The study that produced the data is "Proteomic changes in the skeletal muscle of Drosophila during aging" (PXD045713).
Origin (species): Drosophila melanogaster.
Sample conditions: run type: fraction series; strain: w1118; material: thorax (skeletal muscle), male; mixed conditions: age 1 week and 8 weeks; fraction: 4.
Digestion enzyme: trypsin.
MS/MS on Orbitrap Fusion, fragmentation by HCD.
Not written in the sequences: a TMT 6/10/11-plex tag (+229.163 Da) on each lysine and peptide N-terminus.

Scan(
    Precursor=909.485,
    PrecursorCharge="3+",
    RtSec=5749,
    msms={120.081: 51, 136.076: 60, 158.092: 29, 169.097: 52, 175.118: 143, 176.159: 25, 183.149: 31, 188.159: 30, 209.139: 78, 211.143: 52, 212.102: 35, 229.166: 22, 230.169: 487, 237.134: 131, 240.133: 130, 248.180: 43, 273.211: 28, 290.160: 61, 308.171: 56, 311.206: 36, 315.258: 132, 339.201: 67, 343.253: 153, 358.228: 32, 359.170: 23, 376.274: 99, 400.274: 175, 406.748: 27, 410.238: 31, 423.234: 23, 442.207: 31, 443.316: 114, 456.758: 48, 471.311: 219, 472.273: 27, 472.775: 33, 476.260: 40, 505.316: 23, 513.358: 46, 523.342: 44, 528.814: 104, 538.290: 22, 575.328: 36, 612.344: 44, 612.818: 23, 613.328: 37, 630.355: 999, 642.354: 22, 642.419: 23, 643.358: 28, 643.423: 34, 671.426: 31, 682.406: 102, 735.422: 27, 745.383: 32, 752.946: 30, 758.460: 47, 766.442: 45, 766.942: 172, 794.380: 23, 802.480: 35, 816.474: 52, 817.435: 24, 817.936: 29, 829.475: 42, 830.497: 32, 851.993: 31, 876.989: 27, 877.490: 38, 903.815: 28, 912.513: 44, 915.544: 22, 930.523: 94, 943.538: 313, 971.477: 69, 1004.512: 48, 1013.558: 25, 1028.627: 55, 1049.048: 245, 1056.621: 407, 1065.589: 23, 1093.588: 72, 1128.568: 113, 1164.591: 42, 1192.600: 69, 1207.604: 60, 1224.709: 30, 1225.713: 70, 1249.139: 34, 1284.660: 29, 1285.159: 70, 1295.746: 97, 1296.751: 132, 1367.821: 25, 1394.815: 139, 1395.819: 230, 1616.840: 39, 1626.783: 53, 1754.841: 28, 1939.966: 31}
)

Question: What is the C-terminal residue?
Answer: Arginine, i.e. R.

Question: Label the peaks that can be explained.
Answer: {"120.081": "F immonium", "136.076": "Y immonium", "158.092": "y1-NH3", "169.097": "internal AP", "175.118": "y1", "183.149": "internal PL-CO", "211.143": "internal PL", "212.102": "internal PN", "230.169": "whole tag", "315.258": "a1", "343.253": "b1", "359.170": "internal PNF", "400.274": "b2", "410.238": "internal PLAQ", "443.316": "a3", "471.311": "b3", "612.344": "y6-H2O", "612.818": "y11++", "613.328": "y6-NH3", "630.355": "y6", "682.406": "b5", "745.383": "y7", "817.435": "y15++", "817.936": "y15++ 13C", "829.475": "b6", "903.815": "p-NH3+++", "912.513": "b7-H2O", "930.523": "b7", "971.477": "y9", "1049.048": "b17++", "1065.589": "a8", "1093.588": "b8", "1128.568": "y20++", "1192.600": "y22++", "1207.604": "y11-NH3", "1616.840": "y15-NH3"}

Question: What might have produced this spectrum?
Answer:
  LGAPNFTYPLAQPRPEDPLSSAR - very strong, 99%

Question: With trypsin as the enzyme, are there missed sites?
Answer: The peptide contains none.

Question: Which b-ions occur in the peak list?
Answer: b1, b2, b3, b5, b6, b7, b8 and b17.

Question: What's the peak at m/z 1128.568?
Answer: m/z 1128.568, ion y20++, the last 20 residues (PNFTYPLAQPRPEDPLSSAR), charge 2+.